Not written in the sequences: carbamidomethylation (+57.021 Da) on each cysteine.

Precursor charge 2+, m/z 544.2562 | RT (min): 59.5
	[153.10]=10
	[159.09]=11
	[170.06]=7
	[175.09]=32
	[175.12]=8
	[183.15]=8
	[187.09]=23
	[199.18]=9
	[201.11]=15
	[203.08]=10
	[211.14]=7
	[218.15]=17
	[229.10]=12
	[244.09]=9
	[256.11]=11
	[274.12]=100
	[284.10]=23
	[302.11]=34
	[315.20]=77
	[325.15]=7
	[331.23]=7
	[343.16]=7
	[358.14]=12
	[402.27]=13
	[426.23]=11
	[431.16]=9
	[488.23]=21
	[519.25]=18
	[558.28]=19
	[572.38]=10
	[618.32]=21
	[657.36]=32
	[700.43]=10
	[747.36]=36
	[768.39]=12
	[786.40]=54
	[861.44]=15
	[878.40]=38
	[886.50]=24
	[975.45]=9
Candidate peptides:
1) DWEVNEPAK (prob. 99%)
Chemical formula: C48H70N12O17
Precursor error: -0.3 ppm
Intensity explained: 52%
Backbone bonds with an ion: 5 of 8
Observed mass: 1086.498 Da
Order not fixed by the main ion series: D1-W2, N5-E6, A8-K9
Labelled peaks:
	[153.10]=10 = none
	[159.09]=11 = imm(W)
	[170.06]=7 = none
	[175.09]=32 = none
	[175.12]=8 = none
	[183.15]=8 = none
	[187.09]=23 = none
	[199.18]=9 = none
	[201.11]=15 = none
	[203.08]=10 = none
	[211.14]=7 = none
	[218.15]=17 = y2
	[229.10]=12 = none
	[244.09]=9 = int NE
	[256.11]=11 = none
	[274.12]=100 = a2
	[284.10]=23 = b2-H2O
	[302.11]=34 = b2
	[315.20]=77 = y3
	[325.15]=7 = int EVN-H2O
	[331.23]=7 = none
	[343.16]=7 = int EVN
	[358.14]=12 = none
	[402.27]=13 = none
	[426.23]=11 = y4-H2O
	[431.16]=9 = b3
	[488.23]=21 = none
	[519.25]=18 = none
	[558.28]=19 = y5
	[572.38]=10 = none
	[618.32]=21 = none
	[657.36]=32 = y6
	[700.43]=10 = none
	[747.36]=36 = none
	[768.39]=12 = y7-H2O
	[786.40]=54 = y7
	[861.44]=15 = none
	[878.40]=38 = none
	[886.50]=24 = none
	[975.45]=9 = none
Probable co-eluting peptide: AMGEQAVALAK/2 at m/z 544.79, with 203.08 b2 | 331.23 y3 | 402.27 y4 | 572.38 y6 | 886.50 y9

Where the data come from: The study's record names Alteromonas macleodii and Ruegeria pomeroyi DSS-3. Experimental condition: strain: DSS-3; material: cells; medium: acetate. Proteins were subjected to digestion with trypsin. Measured on Orbitrap Fusion.